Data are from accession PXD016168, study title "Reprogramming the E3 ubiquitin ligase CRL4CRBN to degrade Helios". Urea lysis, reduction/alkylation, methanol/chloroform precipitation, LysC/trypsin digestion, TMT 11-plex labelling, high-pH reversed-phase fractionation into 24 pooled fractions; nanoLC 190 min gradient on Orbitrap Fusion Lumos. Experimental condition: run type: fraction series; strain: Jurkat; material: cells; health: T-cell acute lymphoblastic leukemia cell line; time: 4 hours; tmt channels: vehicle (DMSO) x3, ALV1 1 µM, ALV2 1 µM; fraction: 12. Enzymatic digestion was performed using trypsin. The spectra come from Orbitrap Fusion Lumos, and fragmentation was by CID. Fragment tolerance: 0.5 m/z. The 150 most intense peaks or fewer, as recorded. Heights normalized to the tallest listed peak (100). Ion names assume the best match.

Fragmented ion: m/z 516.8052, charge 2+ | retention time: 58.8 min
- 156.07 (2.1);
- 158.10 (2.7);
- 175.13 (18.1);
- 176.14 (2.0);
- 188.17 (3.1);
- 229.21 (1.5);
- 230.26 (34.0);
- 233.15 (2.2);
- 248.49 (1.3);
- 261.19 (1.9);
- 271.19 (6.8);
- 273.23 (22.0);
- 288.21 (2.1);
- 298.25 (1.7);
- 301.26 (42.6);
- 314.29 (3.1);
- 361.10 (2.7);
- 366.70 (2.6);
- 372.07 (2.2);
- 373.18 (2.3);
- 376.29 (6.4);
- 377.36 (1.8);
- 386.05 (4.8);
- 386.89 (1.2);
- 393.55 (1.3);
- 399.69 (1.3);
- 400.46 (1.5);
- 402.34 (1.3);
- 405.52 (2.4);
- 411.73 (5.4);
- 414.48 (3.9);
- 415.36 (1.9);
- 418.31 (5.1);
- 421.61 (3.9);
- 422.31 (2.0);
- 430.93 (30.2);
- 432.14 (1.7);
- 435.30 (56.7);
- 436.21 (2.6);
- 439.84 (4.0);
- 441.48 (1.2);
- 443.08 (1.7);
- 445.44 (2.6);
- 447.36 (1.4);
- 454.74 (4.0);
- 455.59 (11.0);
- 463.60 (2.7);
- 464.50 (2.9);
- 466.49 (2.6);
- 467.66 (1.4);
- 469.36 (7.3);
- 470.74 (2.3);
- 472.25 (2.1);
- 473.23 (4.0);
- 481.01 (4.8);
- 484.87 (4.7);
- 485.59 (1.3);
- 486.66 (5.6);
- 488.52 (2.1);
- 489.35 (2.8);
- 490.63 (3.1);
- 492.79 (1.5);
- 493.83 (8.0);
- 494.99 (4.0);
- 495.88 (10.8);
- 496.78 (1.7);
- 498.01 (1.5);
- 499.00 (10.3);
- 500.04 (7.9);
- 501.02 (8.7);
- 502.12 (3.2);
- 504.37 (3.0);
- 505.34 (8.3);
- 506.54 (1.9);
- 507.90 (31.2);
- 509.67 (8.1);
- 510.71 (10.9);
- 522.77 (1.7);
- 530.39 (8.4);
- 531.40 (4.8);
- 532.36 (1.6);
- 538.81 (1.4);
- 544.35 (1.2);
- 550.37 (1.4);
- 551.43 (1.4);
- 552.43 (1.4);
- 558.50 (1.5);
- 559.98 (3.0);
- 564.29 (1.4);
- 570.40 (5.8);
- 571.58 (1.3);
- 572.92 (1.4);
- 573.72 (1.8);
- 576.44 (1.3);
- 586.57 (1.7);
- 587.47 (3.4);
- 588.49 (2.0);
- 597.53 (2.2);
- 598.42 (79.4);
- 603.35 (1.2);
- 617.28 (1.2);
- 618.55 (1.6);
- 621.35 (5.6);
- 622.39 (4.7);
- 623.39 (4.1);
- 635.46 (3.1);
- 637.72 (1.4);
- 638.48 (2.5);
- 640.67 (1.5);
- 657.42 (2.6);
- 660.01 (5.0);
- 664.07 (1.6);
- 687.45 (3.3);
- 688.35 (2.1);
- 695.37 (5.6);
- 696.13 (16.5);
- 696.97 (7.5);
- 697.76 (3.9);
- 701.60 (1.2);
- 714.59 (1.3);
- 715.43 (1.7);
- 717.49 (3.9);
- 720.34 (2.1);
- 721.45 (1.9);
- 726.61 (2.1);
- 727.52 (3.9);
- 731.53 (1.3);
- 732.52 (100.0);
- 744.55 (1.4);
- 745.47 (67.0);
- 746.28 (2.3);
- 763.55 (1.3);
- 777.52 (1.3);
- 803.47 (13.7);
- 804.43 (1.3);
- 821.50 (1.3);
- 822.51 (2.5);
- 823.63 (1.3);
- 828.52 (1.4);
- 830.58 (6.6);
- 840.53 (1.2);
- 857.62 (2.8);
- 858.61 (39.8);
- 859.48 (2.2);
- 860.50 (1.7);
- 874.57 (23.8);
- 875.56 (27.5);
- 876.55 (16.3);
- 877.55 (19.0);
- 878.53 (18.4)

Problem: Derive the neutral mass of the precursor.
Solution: Neutral mass = 2 × (m/z − 1.00728) = 1031.596 Da.

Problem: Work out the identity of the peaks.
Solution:
175.13  y1
288.21  y2
435.30  y3
635.46  y5
732.52  y6
301.26  b1
469.36  b3
598.42  b4
745.47  b5
858.61  b6
158.10  y1-NH3
271.19  y2-NH3
418.31  y3-NH3
727.52  b5-H2O
273.23  a1
507.90  parent-H2O++
436.21  y3 isotope
746.28  b5 isotope
859.48  b6 isotope

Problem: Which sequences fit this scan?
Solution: [TMT6plex]-APAEFIR (0.98)